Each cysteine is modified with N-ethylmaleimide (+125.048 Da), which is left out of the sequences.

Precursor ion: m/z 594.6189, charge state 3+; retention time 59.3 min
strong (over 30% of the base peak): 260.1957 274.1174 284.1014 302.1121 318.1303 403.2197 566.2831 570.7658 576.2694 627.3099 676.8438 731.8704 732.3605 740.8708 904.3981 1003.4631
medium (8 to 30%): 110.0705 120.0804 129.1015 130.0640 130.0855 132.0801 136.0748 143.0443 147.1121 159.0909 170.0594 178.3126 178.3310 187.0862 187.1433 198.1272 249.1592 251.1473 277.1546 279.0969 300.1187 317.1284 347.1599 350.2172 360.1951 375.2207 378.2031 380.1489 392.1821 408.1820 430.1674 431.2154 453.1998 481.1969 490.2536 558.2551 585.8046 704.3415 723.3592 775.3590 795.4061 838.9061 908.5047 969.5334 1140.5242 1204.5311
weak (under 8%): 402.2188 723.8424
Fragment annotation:
* 110.0705 = imm H
* 129.1015 = y1-H2O
* 130.0855 = y1-NH3
* 147.1121 = y1
* 159.0909 = imm W
* 251.1473 = LH internal
* 260.1957 = y2
* 274.1174 = a2
* 284.1014 = b2-H2O
* 302.1121 = b2
* 350.2172 = VLH internal
* 375.2207 = y3
* 430.1674 = b3
* 431.2154 = b7-NH3++
* 490.2536 = y4
* 570.7658 = y10++
* 627.3099 = y11++
* 676.8438 = y12++
* 731.8704 = y13-H2O++
* 732.3605 = y13-NH3++
* 740.8708 = y13++
* 775.3590 = y7
* 904.3981 = y8
* 1003.4631 = y9
* 1140.5242 = y10
Suggested sequence: DWQVLHVENGNDDLK (near certain, 99%)
Chemical formula: C77H116N22O27 | Calculated monoisotopic mass: 1780.8380 Da | Share of listed intensity explained: 55% | Bonds covered: 11 of 14

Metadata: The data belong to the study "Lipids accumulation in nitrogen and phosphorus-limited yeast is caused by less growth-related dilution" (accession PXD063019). Species listed for the study: Yarrowia lipolytica and Rhodotorula toruloides. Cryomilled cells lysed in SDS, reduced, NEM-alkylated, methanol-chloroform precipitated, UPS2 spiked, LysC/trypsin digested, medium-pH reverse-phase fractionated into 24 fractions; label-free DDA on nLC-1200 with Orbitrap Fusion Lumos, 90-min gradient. The sample: strain: IFO0880; material: cells; method: label-free data-dependent acquisition, Orbitrap Fusion Lumos. Proteins were proteolysed with trypsin. Acquired with HCD fragmentation.